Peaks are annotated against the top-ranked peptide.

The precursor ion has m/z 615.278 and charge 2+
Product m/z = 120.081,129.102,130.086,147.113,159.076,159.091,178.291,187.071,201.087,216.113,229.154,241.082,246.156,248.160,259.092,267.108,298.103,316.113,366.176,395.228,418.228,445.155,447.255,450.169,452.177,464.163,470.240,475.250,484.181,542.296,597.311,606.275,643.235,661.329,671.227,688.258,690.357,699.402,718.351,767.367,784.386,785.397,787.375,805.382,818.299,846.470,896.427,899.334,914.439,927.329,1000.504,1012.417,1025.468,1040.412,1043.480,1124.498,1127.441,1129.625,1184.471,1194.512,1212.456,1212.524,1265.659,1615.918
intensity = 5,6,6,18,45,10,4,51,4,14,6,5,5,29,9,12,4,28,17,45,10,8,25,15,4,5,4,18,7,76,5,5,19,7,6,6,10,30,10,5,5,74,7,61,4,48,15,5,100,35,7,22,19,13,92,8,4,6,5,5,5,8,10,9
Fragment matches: no ion series assigned
Peptide matches: no confident match
Precursor neutral mass: 1228.541 Da

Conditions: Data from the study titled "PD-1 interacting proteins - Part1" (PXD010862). Derived from Mus musculus. Short-term expanded CD4+ T cells were lysed in n-dodecyl-β-maltoside buffer. Affinity purification was on Strep-Tactin beads with D-biotin elution, then tryptic digestion. Analysis was on an Orbitrap Fusion Lumos using DDA HCD for the spectral library and SWATH-MS for quantification. Sample details: material: CD4+ effector T cells; extract: Strep-Tactin affinity purification of PD-1 complexes. Protease for the digest: trypsin. What were the spectra measured on? Orbitrap Fusion Lumos. Where isotope peaks gave a fragment's charge, it was converted to its singly charged m/z.